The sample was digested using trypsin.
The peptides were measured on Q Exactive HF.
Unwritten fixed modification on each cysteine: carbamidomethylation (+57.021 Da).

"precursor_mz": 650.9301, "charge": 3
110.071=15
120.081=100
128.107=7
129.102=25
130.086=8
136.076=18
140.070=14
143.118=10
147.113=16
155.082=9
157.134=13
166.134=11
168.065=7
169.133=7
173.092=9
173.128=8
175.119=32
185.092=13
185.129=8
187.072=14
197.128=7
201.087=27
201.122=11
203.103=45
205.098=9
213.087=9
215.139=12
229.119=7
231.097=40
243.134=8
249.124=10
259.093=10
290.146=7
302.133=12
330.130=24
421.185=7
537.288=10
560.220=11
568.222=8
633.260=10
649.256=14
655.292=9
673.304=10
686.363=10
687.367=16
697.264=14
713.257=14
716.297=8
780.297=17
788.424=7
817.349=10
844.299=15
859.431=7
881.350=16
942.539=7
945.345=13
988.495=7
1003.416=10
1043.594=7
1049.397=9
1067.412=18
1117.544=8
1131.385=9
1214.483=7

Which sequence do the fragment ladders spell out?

The precursor's neutral mass is 1949.768 Da, given m/z 650.9301 and charge 3+.

y series, C-terminal end first, starting from the mass of water plus a proton (19.018):
y1 175.119: +156.101 = R
y2 290.146: +115.027 = D
y3 421.185: +131.039 = M
y4 568.222: +147.037 = M(+15.99)
y5 697.264: +129.042 = E
y6 844.299: +147.035 = M(+15.99)
y7 945.345: +101.046 = T
Between the last y ion and the whole peptide (MH+): 1005.43 = unidentified residues

b series (read from the N-terminus; start 1.007, a proton):
b2 231.097: +230.090 = a gap, perhaps E + T, or M + V
b3 302.133: +71.036 = A
b5 560.220: +258.087 = tentatively E + E
b6 673.304: +113.084 = L/I

b 673.304 plus y 945.345 differs from the neutral mass plus two protons by 333.13 = a gap, perhaps F + W, or M(+15.99) + W

So far the sequence reads [230.090 Da]A[258.087 Da]L[333.13 Da]TM(+15.99)EM(+15.99)MDR, with masses in place of the unread parts. Mass does not tell L from I, so L stands for either.

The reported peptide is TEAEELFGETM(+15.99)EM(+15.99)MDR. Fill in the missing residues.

TE weighs 230.090, for the gap of 230.090.
EE weighs 258.085, for the gap of 258.087.
FGE weighs 333.132, for the gap of 333.13.
The whole peptide comes to 1949.769 Da, against 1949.768 measured.

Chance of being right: 0.90
Other candidates: TEAEELFGETM(+15.99)EMM(+15.99)DR - 0.05
Fragment matches under the best match: imm F 120.081, y1 175.119, a2 203.103, b2-H2O 213.087, b2 231.097, y2 290.146, b3 302.133, internal EAE 330.130, y3 421.185, b5 560.220, y4 568.222, b6-H2O 655.292, b6 673.304, y5 697.264, y6-CH4SO 780.297, y6 844.299, y7-CH4SO 881.350, y7 945.345, y9-CH4SO 1067.412, y10-CH4SO 1214.483